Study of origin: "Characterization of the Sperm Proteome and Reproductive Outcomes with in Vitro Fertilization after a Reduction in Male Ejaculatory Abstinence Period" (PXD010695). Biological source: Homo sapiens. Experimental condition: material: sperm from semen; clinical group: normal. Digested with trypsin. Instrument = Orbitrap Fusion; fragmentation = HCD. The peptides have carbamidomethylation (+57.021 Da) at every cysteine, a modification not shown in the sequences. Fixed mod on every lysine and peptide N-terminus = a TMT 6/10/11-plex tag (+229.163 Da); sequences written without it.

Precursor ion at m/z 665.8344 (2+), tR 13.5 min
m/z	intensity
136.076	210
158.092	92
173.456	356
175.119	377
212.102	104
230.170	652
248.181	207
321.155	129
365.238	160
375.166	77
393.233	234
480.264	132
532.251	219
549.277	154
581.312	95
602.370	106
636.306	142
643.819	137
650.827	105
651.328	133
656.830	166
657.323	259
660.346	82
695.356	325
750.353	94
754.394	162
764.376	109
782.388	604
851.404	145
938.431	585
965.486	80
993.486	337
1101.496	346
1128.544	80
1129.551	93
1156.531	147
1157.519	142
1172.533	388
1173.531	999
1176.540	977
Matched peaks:
  230.170 tag ion
  782.388 b5
  938.431 y8
  175.119 y1
  993.486 b7
  695.356 b4
  657.323 precursor-NH3^2+
  393.233 b1
  532.251 y4-NH3
  136.076 immonium Y
  656.830 precursor-H2O^2+
  754.394 a5
  365.238 a1
  549.277 y4
  851.404 y7
  636.306 y5
  480.264 b2
  321.155 y2-NH3
  764.376 b5-H2O
  212.102 PN internal
  581.312 b3
  750.353 y6
  158.092 y1-NH3
  965.486 a7
  375.166 PNY internal
Peptide call: YSTNSPNYR
Posterior probability: 99%
PTMs: only the fixed ones | Formula: C55[13C]4H88N15[15N]O19 | Monoisotopic mass: 1329.6516 Da | Share of listed intensity explained: 57% | Backbone bonds with an ion: 7 of 8 | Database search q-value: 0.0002 | Protein: Cation channel sperm-associated auxiliary subunit epsilon (CATSPERE, Q5SY80) | Neutral mass: 1329.654 Da